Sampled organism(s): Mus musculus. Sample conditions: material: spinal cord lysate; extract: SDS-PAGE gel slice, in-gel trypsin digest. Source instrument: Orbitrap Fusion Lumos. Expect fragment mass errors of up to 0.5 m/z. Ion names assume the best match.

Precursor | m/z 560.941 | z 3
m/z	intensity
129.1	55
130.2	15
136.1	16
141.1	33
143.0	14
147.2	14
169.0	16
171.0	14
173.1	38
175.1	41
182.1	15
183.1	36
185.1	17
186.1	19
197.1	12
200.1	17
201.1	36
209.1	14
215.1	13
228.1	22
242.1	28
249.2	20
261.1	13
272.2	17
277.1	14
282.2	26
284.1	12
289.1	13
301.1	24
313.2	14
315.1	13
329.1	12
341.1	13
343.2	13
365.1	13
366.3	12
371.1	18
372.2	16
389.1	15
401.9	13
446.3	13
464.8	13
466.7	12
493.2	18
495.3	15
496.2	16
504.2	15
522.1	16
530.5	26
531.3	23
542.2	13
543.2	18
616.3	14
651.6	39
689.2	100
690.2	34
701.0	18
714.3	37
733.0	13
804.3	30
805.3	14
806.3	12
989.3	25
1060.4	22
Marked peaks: 175.1: y1; 365.1: y3; 493.2: y4; 689.2: y6; 804.3: y7; 466.7: y8++; 989.3: y9; 495.3: y9++; 1060.4: y10; 651.6: y13++; 701.0: y14++; 141.1: b2++; 282.2: b3-H3PO4; 496.2: b11-H3PO4++; 183.1: b2-H3PO4 or y3++; 690.2: y6 13C; 805.3: y7 13C
Interpretation: VT(+79.97)VAGLAGKDPVQCSR (prob. 0.99)
PTMs: phosphorylation on T2
Elemental formula: C67H118N21O25PS
Protein: Parkinson disease protein 7 homolog (Park7, Q99LX0)
Protein's organism: Mus musculus
Observed mass: 1679.801 Da